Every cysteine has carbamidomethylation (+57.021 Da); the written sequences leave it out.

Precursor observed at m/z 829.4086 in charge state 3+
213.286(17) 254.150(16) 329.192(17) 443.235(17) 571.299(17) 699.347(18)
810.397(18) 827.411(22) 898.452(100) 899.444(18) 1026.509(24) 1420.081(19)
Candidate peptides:
1. QVTAELGELFDAWQAQQQNGPR (prob. 0.90)
Chemical formula: C108H164N32O36
Theoretical neutral mass: 2485.1986 Da
Backbone bonds with an ion: 7 of 21
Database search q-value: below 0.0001
Neutral mass: 2485.204 Da
Order not fixed by the main ion series: Q1-W13, G20-R22
Peak identities: y3 +GPR 329.19 | y4 +N 443.24 | y5 +Q 571.30 | y6 +Q 699.35 | y7 +Q 827.41 | y8 +A 898.45 | y9 +Q 1026.51 | b8-H2O 810.40

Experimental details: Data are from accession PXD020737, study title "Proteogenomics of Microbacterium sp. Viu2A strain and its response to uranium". The sample comes from Microbacterium sp. Recorded for this sample: strain: Viu2A. Peptides were produced with trypsin as the protease. Measurements were performed with Q Exactive HF as the instrument.